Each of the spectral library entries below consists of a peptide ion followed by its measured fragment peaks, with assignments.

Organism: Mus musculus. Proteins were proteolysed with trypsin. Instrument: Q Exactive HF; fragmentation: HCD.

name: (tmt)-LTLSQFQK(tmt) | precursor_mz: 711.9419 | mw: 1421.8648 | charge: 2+
M/Z|Relative intensity|Annotation
120.081|37|imm(F)
159.133|12|
173.150|30|
175.157|34|
176.160|45|
186.153|55|
187.144|29|int(TL-CO)
188.160|81|
215.139|35|int(TL)
216.098|53|int(SQ)
219.147|12|
229.167|15|
229.186|15|
230.163|11|
230.170|999|cleaved tag
230.176|69|
248.181|51|
276.134|11|int(QF)
301.421|33|
301.432|33|
313.244|13|
315.259|213|a(1)
343.254|247|b(1)
376.275|230|y(1)
386.182|10|
400.276|70|
400.312|28|
416.307|36|a(2)
426.291|48|b(2)-H2O
444.302|250|b(2)
487.308|29|y(2)-NH3
504.335|124|y(2)
529.392|59|a(3)
539.375|29|b(3)-H2O
557.387|121|b(3)
616.424|16|a(4)
626.408|33|b(4)-H2O
644.418|112|b(4)
651.403|125|y(3)
661.445|44|
725.307|13|
744.482|36|a(5)
754.466|41|b(5)-H2O
762.435|24|y(4)-NH3
772.477|145|b(5)
779.461|38|y(4)
866.495|112|y(5)
891.551|50|a(6)
919.546|39|b(6)
936.571|11|
979.576|34|y(6)
1047.603|27|b(7)
1065.612|31|
1080.624|71|y(7)
1193.709|13|
1264.746|41|
1265.748|71|
1268.752|53|
ID confidence: 99%

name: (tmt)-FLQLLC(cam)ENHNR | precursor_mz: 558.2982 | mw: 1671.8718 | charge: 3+
M/Z|Relative intensity|Annotation
120.081|30|imm(F)
133.043|109|imm(C(cam))
158.092|30|y(1)-NH3
175.119|166|y(1)
199.181|25|
213.445|46|
213.471|28|
213.477|63|
213.482|36|
218.056|22|
224.114|36|int(NH-CO)
230.170|211|cleaved tag
235.083|77|
242.150|20|int(LQ)
252.109|133|int(NH)
253.609|24|
255.109|34|
262.086|29|int(C(cam)E-CO)
269.136|20|
272.136|96|y(2)-NH3
289.162|108|y(2)
290.081|38|int(C(cam)E)
301.431|21|
349.125|26|
349.243|135|a(1)
363.141|23|int(ENH-H2O)
364.126|21|
377.238|610|b(1)
381.152|31|int(ENH)
391.184|20|
404.124|42|int(C(cam)EN)
409.194|59|y(3)-NH3
426.221|108|y(3)
462.328|121|a(2)
477.184|21|
478.169|25|
490.323|711|b(2)
496.161|29|
506.211|40|
507.349|290|
513.188|44|
523.237|87|y(4)-NH3
540.264|185|y(4)
541.182|44|int(C(cam)ENH)
590.386|173|a(3)
617.376|32|
618.382|999|b(3)
638.198|25|
651.295|36|y(5)-H2O
652.279|22|y(5)-NH3
655.226|28|
669.307|121|y(5)
673.235|21|
686.444|52|
703.471|57|a(4)
714.439|23|b(4)-NH3
731.466|232|b(4)
738.327|20|
795.283|20|
812.310|74|y(6)-NH3
829.337|293|y(6)
844.551|30|b(5)
942.422|79|y(7)
1055.505|21|y(8)
ID confidence: 99%

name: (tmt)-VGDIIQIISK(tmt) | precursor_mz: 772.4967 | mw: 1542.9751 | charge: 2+
M/Z|Relative intensity|Annotation
173.149|52|
175.156|27|
176.160|33|
186.153|40|
188.160|59|
199.181|20|int(II-CO)
201.123|12|int(IS)
214.155|35|int(IQ-CO)
227.175|17|int(II)
229.167|11|
229.186|11|
230.170|885|cleaved tag
230.176|58|
242.150|92|int(IQ)
248.181|11|
272.124|15|
286.139|61|int(GDI)
301.243|182|a(1)
301.429|30|
305.182|12|
309.189|14|
313.243|11|
329.238|157|b(1)
355.233|84|int(IIQ)
357.212|13|
371.228|18|
376.275|180|y(1)
385.207|11|
386.259|59|b(2)
399.224|37|int(GDII)
403.286|23|
404.269|23|
429.302|54|
445.298|12|y(2)-H2O
463.307|349|y(2)
468.317|15|int(IIQI)
500.284|13|
501.287|999|b(3)
510.256|11|
527.282|37|
576.391|217|y(3)
586.376|54|a(4)
614.370|338|b(4)
640.366|17|
689.475|122|y(4)
699.460|68|a(5)
727.455|213|b(5)
744.481|40|
799.524|21|y(5)-H2O
800.507|43|y(5)-NH3
817.534|123|y(5)
827.518|73|a(6)
855.513|375|b(6)
930.618|77|y(6)
940.600|39|a(7)
968.597|130|b(7)
1043.702|48|y(7)
1081.683|44|b(8)
1168.711|13|b(9)
1215.750|46|y(9)
1314.817|18|
1385.855|35|
1386.855|55|
1389.864|55|
ID confidence: 99%

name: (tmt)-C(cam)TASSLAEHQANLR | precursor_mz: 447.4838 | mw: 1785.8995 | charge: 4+
M/Z|Relative intensity|Annotation
120.081|46|
125.071|48|
133.043|154|imm(C(cam))
143.082|42|
145.097|37|
153.066|40|
155.082|51|
155.093|63|
158.093|109|y(1)-NH3
161.038|40|
171.077|39|
172.043|74|
173.092|35|
173.129|63|
175.119|306|y(1)
186.088|37|
189.069|162|
190.947|39|
199.054|41|
200.103|37|
213.465|45|
213.471|76|
217.065|47|
221.103|86|
230.171|154|cleaved tag
234.091|94|
240.929|91|
247.178|38|
248.181|999|
248.187|88|
249.098|114|
266.125|79|
267.109|63|
271.177|76|y(2)-NH3
272.172|43|
288.203|52|y(2)
289.207|114|
297.120|66|
301.429|41|
330.242|45|
345.197|43|
350.195|73|
352.185|59|
376.275|36|
382.167|66|
385.220|48|y(3)-NH3
398.162|66|
402.246|57|y(3)
404.235|39|
473.283|353|y(4)
475.271|61|
560.361|61|
583.332|45|
584.315|134|y(5)-NH3
588.357|92|
601.342|341|y(5)
659.392|38|
689.403|53|
717.399|37|
738.401|101|y(6)
760.442|55|
788.436|41|
867.446|40|y(7)
938.482|39|y(8)
ID confidence: 99%